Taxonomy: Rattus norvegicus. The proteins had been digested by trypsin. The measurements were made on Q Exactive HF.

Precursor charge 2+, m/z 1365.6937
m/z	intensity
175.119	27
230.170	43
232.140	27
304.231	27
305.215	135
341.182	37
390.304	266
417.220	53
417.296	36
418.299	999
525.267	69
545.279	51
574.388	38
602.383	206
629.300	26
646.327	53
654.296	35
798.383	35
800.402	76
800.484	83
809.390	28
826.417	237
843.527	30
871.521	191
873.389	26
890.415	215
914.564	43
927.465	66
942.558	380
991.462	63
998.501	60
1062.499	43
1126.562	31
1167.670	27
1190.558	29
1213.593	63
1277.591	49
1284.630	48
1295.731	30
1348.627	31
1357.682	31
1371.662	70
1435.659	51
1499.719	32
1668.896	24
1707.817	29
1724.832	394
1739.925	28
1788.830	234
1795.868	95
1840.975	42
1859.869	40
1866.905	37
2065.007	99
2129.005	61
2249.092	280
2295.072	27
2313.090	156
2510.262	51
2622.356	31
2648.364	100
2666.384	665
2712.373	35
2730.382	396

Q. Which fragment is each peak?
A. 175.119 y1+ +R | 232.140 y2+ +G | 417.220 y4+ +GQ | 545.279 y5+ +Q | 646.327 y6+ +T | 890.415 y8+ +PM(ox) | 991.462 y9+ +T | 1062.499 y10+ +A | 1190.558 y11+ +Q | 1277.591 y12+ +S | 1348.627 y13+ +A | 1435.659 y14+ +S | 1788.830 y17+ +PQQ | 1859.869 y18+ +A | 2129.005 y21+ +PTA | 2313.090 y23+ +PS | 418.299 b1+ +(tmtpro)-L | 602.383 b3+ +PS | 800.484 b5+ +PT | 871.521 b6+ +A | 942.558 b7+ +A | 1167.670 b9+ +PQ | 1295.731 b10+ +Q | 1668.896 b14+ | 1739.925 b15+ +A | 1840.975 b16+ +T | 629.300 y6-NH3+ | 826.417 y8-CH4SO+ | 873.389 y8-NH3+ | 927.465 y9-CH4SO+ | 998.501 y10-CH4SO+ | 1126.562 y11-CH4SO+ | 1213.593 y12-CH4SO+ | 1284.630 y13-CH4SO+ | 1371.662 y14-CH4SO+ | 1499.719 y15-CH4SO+ | 1724.832 y17-CH4SO+ | 1795.868 y18-CH4SO+ | 1866.905 y19-CH4SO+ | 2065.007 y21-CH4SO+ | 2249.092 y23-CH4SO+ | 2295.072 y23-H2O+ | 390.304 a1+ | 574.388 a3+ | 843.527 a6+ | 914.564 a7+ | 2730.382 p+ | 341.182 int PTAA | 525.267 int PSPTAA | 305.215 intact tag

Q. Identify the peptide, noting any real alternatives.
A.
1. (tmtpro)-LPSPTAAPQQSASQATPM(ox)TQGQGR [0.99]